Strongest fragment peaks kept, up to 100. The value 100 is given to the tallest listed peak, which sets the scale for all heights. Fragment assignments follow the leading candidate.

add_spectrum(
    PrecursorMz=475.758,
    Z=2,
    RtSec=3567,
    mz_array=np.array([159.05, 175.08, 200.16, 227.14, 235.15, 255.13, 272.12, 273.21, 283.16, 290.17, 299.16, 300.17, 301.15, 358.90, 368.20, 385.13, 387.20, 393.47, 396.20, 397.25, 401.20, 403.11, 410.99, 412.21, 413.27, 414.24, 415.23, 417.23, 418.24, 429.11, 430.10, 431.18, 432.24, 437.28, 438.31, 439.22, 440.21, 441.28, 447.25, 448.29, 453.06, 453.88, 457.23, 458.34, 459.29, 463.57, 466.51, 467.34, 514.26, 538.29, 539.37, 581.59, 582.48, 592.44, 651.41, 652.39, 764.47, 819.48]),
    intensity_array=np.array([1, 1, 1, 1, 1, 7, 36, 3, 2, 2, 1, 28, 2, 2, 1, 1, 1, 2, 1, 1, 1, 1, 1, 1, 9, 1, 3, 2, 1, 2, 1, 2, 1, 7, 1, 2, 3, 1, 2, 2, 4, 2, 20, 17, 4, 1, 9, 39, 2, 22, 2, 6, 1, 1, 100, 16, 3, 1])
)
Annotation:
- 437.28: y3 +FDR
- 538.29: y4 +T
- 651.41: y5 +I
- 764.47: y6 +I
- 300.17: b2 +WI
- 413.27: b3 +I
- 514.26: b4 +T
- 283.16: b2-17
- 272.12: a2
- 466.51: parent-18(2+)
- 414.24: b3 isotope
- 438.31: y3 isotope
- 539.37: y4 isotope
- 652.39: y5 isotope
Putative peptide: WIITFDR
Est. probability: 0.99
Molecular formula: C46H67N11O11
Calculated mass: 949.5022 Da
Bond coverage: 4 of 6
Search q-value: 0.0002
Neutral mass: 949.501 Da

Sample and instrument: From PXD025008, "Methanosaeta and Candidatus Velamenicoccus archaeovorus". Experimental condition: run type: fraction series; organism: Methanosaeta and Candidatus Velamenicoccus archaeovorus (enrichment culture); material: cells; medium: methanogenic medium with limonene as carbon source; extract: 10 000 S pellet (10kS cells); fraction: gel slice 01. The digest was prepared with trypsin. Precursors were fragmented using CID; instrument: LTQ Orbitrap Velos. Fragment masses are of low resolution, good to about 0.5 m/z.